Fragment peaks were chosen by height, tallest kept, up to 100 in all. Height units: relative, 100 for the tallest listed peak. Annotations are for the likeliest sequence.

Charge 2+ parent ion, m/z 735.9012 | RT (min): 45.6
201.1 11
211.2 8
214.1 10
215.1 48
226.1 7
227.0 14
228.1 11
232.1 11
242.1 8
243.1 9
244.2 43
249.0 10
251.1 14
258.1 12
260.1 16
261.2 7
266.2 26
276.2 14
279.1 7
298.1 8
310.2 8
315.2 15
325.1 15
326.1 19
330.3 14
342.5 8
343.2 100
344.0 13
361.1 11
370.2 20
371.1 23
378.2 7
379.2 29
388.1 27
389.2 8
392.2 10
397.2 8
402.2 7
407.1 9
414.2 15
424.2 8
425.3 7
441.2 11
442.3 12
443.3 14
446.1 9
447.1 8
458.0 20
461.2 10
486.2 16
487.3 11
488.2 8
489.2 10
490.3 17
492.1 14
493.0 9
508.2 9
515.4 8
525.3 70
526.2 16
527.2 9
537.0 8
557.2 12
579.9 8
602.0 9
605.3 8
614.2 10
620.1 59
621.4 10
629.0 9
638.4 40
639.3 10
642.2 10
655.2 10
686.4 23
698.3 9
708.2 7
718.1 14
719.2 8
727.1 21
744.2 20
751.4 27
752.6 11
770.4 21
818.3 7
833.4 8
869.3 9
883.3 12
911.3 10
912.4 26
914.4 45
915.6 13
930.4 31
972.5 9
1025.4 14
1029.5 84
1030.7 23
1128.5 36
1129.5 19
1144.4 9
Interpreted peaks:
y2	260.1
y3	388.1
y4	525.3
y5	638.4
y6	751.4
y7	914.4
y8	1029.5
y8^2	515.4
y9	1128.5
y10^2	629.0
b2	215.1
b3	343.2
b4	442.3
b5	557.2
b7	833.4
y2-H2O	242.1
y2-NH3	243.1
y3-H2O	370.2
y4-NH3	508.2
b3-H2O	325.1
b3-NH3	326.1
b4-H2O	424.2
a3	315.2
a4	414.2
y5-H2O or y10-H2O^2	620.1
precursor-H2O^2	727.1
y3 iso1	389.2
y4 iso1	526.2
y5 iso1	639.3
y7 iso1	915.6
y9 iso1	1129.5
First choice: VDQVDYLLHQLK
Estimated confidence: 0.99
Modified residues: none
Explained intensity: 48%
Bond coverage: 9 of 11
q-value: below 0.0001
Residues the ladder does not order: V1-D2, L11-K12

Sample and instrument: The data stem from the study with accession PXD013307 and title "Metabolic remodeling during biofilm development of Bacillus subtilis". The sample originates from Bacillus subtilis subsp. subtilis NCIB 3610 = ATCC 6051 = DSM 10. Conditions of this sample: strain: NCIB 3610; material: pellicle biofilm cells; time: 28 h. Protein cleavage by trypsin. Peptides were fragmented with HCD. Fragment tolerance: 0.5 m/z.